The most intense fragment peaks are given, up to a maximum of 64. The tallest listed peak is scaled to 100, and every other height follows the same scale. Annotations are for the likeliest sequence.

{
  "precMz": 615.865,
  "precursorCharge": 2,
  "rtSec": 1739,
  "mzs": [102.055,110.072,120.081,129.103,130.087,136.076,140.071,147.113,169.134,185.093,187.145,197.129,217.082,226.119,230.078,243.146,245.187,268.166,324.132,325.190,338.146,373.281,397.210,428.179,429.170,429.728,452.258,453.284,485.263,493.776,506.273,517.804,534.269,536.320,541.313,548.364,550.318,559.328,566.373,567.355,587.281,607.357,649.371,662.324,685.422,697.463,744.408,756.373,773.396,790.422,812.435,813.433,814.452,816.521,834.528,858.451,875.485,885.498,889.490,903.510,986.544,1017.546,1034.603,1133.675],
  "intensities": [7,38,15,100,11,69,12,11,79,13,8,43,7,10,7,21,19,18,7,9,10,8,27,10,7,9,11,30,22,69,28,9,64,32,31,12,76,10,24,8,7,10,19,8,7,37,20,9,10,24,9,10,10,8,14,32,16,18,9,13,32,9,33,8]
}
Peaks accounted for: [(245.187, "y2"), (373.281, "y3"), (697.463, "y6"), (834.528, "y7"), (1034.603, "y9"), (517.804, "y9++"), (1133.675, "y10"), (197.129, "b2"), (268.166, "b3"), (397.210, "b4"), (534.269, "b5"), (744.408, "b7"), (858.451, "b8"), (429.728, "b8++"), (986.544, "b9"), (493.776, "b9++"), (550.318, "b10++"), (485.263, "b9-NH3++"), (541.313, "b10-H2O++"), (169.134, "a2"), (506.273, "a5"), (607.357, "precursor-NH3++"), (243.146, "NK internal"), (325.190, "PLN internal"), (338.146, "AEH internal"), (453.284, "PLNK internal"), (102.055, "immonium E"), (110.072, "immonium H")]
Best hit: PVAEHPLNKLI
How sure: confident, 99%
Modifications: none | Molecular formula: C57H95N15O15 | Calculated mass: 1229.7132 Da | Explained intensity: 59% | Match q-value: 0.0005 | Source protein: Tetrahydromethanopterin S-methyltransferase subunit H (mtrH, Q6LWY7) | Protein's organism: Methanococcus maripaludis | Observed mass: 1229.715 Da | Specificity: one end was not made by the enzyme

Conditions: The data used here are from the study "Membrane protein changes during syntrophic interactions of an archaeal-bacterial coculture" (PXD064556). The study's record names Nitratidesulfovibrio vulgaris str. Hildenborough and Methanococcus maripaludis S2. Experimental condition: treatment: monoculture; material: whole cells; medium: CCMA medium, anaerobic, 37 °C; time: stationary phase. Proteins were subjected to digestion with trypsin. Instrument = Orbitrap Exploris 480; fragmentation = HCD.